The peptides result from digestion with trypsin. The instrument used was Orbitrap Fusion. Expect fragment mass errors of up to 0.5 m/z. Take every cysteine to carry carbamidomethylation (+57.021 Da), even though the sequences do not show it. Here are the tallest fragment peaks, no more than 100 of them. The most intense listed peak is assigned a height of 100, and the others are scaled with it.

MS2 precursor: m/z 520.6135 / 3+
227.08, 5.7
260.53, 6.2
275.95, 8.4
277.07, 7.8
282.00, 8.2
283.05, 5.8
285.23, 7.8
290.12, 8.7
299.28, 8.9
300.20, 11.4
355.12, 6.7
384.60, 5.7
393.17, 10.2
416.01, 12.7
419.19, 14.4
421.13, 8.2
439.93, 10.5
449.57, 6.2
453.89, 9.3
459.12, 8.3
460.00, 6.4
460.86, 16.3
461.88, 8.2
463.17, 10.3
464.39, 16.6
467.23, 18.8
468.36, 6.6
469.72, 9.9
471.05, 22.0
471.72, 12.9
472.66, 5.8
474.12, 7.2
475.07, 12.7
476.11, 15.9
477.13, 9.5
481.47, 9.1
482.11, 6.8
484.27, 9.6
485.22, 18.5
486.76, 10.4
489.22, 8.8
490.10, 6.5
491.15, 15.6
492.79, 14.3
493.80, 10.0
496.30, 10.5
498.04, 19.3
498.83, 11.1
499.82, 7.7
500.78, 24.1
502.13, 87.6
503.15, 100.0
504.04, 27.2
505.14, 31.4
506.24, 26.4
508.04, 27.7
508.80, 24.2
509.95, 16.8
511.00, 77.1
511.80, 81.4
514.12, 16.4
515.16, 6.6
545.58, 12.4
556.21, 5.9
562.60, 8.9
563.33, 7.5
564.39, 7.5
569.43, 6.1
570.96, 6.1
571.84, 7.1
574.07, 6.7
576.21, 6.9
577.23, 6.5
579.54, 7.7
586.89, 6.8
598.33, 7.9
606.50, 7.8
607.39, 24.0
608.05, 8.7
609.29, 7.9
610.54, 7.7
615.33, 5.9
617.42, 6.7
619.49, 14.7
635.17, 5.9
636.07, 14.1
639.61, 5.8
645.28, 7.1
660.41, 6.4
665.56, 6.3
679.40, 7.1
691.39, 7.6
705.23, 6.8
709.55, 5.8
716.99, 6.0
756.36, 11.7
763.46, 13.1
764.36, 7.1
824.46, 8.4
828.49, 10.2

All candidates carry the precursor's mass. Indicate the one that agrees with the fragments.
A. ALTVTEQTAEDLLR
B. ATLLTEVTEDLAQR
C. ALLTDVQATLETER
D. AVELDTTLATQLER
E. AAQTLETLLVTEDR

Best fit: E
Per candidate, the matched b and y ions number 3 for A, 1 for B, 2 for C, 5 for D and 9 for E.

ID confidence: secure
Fragment ions: 290.12 -> y2; 419.19 -> y3; 467.23 -> b5-18; 468.36 -> b5-18 isotope; 485.22 -> b5; 503.15 -> y4-17; 504.04 -> y4-17 isotope; 511.80 -> b10-18^2; 619.49 -> y5; 636.07 -> b12^2; 828.49 -> b8